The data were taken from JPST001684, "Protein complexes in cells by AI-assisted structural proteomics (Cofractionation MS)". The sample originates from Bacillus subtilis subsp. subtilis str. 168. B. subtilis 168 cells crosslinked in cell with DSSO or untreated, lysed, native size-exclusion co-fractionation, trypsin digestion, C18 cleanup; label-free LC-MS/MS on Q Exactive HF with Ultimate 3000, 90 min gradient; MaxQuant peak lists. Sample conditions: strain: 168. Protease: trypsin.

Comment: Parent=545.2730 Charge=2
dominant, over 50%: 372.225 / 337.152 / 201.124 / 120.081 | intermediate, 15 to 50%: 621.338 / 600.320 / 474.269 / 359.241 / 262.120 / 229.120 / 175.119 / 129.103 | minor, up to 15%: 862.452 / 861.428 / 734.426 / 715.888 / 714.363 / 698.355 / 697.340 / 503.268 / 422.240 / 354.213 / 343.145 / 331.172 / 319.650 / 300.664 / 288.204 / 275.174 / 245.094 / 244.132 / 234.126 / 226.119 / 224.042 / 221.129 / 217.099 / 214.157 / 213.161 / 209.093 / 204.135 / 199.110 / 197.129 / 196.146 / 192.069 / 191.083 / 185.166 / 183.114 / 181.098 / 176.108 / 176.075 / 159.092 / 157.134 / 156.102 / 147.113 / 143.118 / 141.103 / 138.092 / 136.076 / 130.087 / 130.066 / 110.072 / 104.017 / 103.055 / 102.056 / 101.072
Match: DIFNPMPAGK - 99%
Matched intensity: 53%
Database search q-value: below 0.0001
Taxon: Bacillus subtilis
Peak annotations:
120.081,immonium F
129.103,y1-H2O
130.087,y1-NH3
147.113,y1
201.124,a2
204.135,y2
226.119,internal-PAG
229.120,b2
234.126,internal-FN-CO
262.120,internal-FN
275.174,y3
300.664,y6++
343.145,internal-NPM
354.213,y4-H2O
372.225,y4
503.268,y5
600.320,y6
697.340,y7-NH3
714.363,y7
861.428,y8